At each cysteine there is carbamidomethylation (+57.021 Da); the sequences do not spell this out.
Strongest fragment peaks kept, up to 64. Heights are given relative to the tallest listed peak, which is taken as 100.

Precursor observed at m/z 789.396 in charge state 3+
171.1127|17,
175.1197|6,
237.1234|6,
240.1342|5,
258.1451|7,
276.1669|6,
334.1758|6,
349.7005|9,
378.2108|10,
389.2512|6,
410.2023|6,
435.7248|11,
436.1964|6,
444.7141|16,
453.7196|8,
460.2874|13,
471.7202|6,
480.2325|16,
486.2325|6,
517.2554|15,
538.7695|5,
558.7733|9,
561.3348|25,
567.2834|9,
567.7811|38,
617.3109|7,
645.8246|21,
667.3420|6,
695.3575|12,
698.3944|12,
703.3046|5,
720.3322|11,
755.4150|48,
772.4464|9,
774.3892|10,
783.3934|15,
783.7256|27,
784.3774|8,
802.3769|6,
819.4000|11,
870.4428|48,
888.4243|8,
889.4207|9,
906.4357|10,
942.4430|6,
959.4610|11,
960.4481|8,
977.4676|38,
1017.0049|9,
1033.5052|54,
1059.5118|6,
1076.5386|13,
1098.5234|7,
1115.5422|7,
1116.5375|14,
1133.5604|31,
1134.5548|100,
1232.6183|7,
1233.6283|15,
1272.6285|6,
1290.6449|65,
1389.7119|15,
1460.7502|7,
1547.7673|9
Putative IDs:
#1 FRVLACGGDGTVGWILDCIEK [about even]
Matched peaks: {"b11": 1134.5548, "b13": 1290.6449, "b10": 1033.5052, "b11++": 567.7811, "y9": 1133.5604, "prec-NH3+++": 783.7256, "b13++": 645.8246, "b9-NH3++": 480.2325, "b12": 1233.6283, "b10++": 517.2554, "prec-H2O+++": 783.3934, "b11-H2O": 1116.5375, "y8": 1076.5386, "b9-NH3": 959.4610, "y9++": 567.2834, "b11-H2O++": 558.7733, "y10": 1232.6183, "b12++": 617.3109, "y2-H2O": 258.1451, "y9-H2O": 1115.5422, "y11++": 667.3420, "y8-NH3": 1059.5118, "b13-H2O": 1272.6285, "y3": 389.2512, "y8++": 538.7695}

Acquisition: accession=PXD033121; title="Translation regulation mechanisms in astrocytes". Derived from Mus musculus. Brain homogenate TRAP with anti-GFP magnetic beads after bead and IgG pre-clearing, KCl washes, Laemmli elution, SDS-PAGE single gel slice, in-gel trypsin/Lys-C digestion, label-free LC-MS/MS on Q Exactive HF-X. Enzymatic digestion was performed using trypsin. Which fragmentation method? HCD.